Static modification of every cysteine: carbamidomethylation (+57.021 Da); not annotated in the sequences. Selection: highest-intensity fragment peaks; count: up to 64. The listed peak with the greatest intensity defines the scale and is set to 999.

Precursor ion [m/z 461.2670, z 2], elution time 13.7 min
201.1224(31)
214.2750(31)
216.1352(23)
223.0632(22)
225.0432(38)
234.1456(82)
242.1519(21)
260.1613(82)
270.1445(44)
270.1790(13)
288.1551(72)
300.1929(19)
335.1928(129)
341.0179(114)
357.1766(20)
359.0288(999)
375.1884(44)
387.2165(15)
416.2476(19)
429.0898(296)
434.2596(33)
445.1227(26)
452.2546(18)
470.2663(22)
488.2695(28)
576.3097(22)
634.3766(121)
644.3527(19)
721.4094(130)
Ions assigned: 234.1456 y2, 335.1928 y3, 434.2596 y4, 634.3766 y6, 721.4094 y7, 288.1551 b2, 375.1884 b3, 488.2695 b4, 216.1352 y2-H2O, 416.2476 y4-H2O, 270.1445 b2-H2O, 357.1766 b3-H2O, 470.2663 b4-H2O, 260.1613 a2, 452.2546 precursor-H2O^2, 300.1929 SLV internal
Best candidate: K[Lactyl]SSLVTSK 0.75
Neutral mass: 920.519 Da

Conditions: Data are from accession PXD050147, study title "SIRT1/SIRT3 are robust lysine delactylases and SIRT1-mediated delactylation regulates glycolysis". Source organism: Homo sapiens. The study asks whether the sirtuins SIRT1 and SIRT3 remove lysine lactylation (Kla) and which proteins they target. Proteins from wild-type, SIRT1 knockout and SIRT3 knockout HepG2 cells were digested, and lactylated or acetylated peptides were enriched with pan-specific antibodies and quantified. Conditions of this sample: strain: HepG2; material: cells; health: hepatoblastoma; genotype: SIRT1 knockout; extract: lysine lactylation peptide enrichment (pan anti-Kla). The proteins underwent trypsin digestion. The fragmentation method was HCD, and the measurements were made on Q Exactive HF.